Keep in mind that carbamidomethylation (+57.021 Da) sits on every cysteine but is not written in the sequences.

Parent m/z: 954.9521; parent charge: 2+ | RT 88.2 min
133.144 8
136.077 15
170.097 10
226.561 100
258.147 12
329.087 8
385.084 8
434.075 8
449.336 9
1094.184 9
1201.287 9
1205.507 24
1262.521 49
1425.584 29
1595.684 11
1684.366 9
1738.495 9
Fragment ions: 1205.507 [y9], 1262.521 [y10 +G], 1425.584 [y11 +Y], 1595.684 [y13 +GL], 136.077 [immonium Y]
First choice: LSLGLYGPCWSYYSSR
Match confidence: 90%
Elemental formula: C88H125N21O25S
Calculated monoisotopic mass: 1907.8876 Da
Error: +1.1 ppm
Intensity explained: 39%
Bonds covered: 4 of 15
Order not fixed by the main ion series: L1-L3, G4-L5, P8-R16

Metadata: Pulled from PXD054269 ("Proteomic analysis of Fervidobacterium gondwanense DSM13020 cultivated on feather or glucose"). Species of origin: Fervidobacterium gondwanense DSM 13020. Conditions of this sample: strain: DSM 13020; genome: CP126501. The protein sample was treated with trypsin for digestion. Instrument of acquisition: Orbitrap Exploris 480.